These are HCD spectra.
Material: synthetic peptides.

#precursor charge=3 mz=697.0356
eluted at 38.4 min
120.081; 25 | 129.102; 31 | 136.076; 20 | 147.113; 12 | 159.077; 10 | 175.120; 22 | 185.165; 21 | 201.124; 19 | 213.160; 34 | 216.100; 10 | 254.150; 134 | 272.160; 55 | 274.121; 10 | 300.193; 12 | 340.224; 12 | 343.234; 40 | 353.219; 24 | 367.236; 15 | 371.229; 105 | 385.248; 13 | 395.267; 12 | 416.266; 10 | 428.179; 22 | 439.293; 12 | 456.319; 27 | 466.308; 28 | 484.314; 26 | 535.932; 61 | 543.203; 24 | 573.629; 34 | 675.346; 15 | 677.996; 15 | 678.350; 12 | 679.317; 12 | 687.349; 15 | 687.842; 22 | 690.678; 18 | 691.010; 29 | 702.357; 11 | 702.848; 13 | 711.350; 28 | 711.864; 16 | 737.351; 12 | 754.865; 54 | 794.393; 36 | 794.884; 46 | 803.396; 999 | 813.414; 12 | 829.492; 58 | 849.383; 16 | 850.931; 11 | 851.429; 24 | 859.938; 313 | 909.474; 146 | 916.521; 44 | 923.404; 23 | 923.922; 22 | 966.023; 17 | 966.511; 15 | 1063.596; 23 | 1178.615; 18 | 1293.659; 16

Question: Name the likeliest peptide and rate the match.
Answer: ASIVLPSQDDFSPTSKLQR [firm]

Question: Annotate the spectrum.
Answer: 175.120 -> y1, 416.266 -> y3, 829.492 -> y7, 916.521 -> y8, 1063.596 -> y9, 1178.615 -> y10, 1293.659 -> y11, 711.350 -> y12++, 754.865 -> y13++, 803.396 -> y14++, 859.938 -> y15++, 909.474 -> y16++, 966.023 -> y17++, 159.077 -> b2, 272.160 -> b3, 371.229 -> b4, 484.314 -> b5, 702.357 -> y12-H2O++, 702.848 -> y12-NH3++, 794.393 -> y14-H2O++, 794.884 -> y14-NH3++, 850.931 -> y15-H2O++, 851.429 -> y15-NH3++, 254.150 -> b3-H2O, 353.219 -> b4-H2O, 466.308 -> b5-H2O, 343.234 -> a4, 456.319 -> a5, 185.165 -> internal IV-CO, 201.124 -> internal SI, 213.160 -> internal IV, 216.100 -> internal SQ, 300.193 -> internal SIV, 428.179 -> internal PSQD, 543.203 -> internal PSQDD, 120.081 -> imm. F

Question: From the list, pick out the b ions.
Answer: b2, b3, b4 and b5.

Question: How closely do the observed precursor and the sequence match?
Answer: The calculated m/z equals 697.0357; accordingly, the error equals -0.1 ppm.

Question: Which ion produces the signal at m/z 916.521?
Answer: m/z 916.521 corresponds to y8, i.e. the last 8 residues (SPTSKLQR), charge 1+.